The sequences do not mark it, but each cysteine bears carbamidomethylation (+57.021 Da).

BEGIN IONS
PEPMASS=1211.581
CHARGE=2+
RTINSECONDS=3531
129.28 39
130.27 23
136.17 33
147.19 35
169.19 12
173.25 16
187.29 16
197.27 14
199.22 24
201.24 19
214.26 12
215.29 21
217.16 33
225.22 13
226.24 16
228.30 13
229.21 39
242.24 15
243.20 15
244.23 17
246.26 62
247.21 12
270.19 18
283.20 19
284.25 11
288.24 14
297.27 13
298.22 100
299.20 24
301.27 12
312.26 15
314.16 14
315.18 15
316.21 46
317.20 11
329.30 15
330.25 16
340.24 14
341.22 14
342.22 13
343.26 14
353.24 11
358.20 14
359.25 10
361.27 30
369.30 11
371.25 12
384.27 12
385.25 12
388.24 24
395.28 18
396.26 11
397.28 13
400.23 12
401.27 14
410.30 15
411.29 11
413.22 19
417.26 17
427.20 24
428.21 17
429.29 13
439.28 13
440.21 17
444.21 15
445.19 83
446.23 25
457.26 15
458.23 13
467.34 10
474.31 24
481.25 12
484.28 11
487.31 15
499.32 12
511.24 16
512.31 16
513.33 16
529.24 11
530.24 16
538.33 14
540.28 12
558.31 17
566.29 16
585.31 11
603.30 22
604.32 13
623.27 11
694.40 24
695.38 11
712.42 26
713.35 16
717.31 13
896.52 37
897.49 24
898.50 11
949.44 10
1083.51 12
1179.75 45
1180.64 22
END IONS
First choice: DTVEIQGEVDKDW(kyn)NSVEIDVK, 70%
Interpreted peaks:
147.19 y1
199.22 b2-H2O
217.16 b2
229.21 y2-NH3
246.26 y2
288.24 a3
298.22 b3-H2O
316.21 b3
343.26 y3-H2O
361.27 y3
417.26 a4
427.20 b4-H2O
445.19 b4
446.23 b4+i
474.31 y4
540.28 b5-H2O
558.31 b5
603.30 y5

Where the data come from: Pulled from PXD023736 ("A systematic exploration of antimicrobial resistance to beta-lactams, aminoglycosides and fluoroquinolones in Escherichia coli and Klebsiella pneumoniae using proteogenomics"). The sample was obtained from Escherichia coli. Sample conditions: material: cell pellet; medium: Mueller-Hinton II broth; time: overnight culture. Proteolysis: trypsin. Mass spectrometer Orbitrap Fusion Lumos, fragmentation HCD. Fragment m/z values are accurate only to about 0.5.